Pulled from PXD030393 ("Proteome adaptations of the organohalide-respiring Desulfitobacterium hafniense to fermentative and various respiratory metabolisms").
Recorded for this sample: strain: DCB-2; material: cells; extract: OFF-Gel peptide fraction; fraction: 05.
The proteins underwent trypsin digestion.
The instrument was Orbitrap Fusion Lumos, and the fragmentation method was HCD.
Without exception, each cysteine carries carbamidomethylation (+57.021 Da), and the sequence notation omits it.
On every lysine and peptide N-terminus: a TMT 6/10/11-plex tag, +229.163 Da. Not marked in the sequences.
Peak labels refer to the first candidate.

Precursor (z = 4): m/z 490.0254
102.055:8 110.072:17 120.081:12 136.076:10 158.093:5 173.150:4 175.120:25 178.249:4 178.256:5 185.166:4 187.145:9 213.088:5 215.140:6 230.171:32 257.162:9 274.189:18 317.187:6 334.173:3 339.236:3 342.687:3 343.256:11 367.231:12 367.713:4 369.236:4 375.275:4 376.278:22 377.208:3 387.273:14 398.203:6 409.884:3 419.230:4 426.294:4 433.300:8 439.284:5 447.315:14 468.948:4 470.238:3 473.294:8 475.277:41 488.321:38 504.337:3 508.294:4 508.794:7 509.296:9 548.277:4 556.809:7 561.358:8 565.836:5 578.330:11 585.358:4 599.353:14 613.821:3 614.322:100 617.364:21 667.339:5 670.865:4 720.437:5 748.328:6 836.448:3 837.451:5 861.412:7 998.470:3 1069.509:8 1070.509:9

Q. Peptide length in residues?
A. 14 residues in total.

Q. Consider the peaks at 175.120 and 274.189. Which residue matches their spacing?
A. The residue mass of valine (V) is 99.068, which matches the gap of 99.069.

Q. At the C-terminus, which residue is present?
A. The residue is arginine (R).

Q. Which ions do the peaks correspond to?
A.
y_1: 175.120
y_2: 274.189
y_3: 387.273
y_4: 488.321
y_5: 617.364
b_1: 367.231
b_4++: 369.236
b_6++: 475.277
b_6+++: 317.187
b_7++: 556.809
b_8++: 614.322
b_8+++: 409.884
b_9++: 670.865
y_1-NH3: 158.093
y_2-NH3: 257.162
y_5-H2O: 599.353
b_4-NH3: 720.437
a_1: 339.236
int IT-CO: 187.145
int PD: 213.088
int IT: 215.140
int TRPD: 470.238
imm E: 102.055
imm H: 110.072
imm Y: 136.076
tag ion: 230.171

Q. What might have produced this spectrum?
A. HITRPDYDIETLVR (0.99)

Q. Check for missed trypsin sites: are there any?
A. No.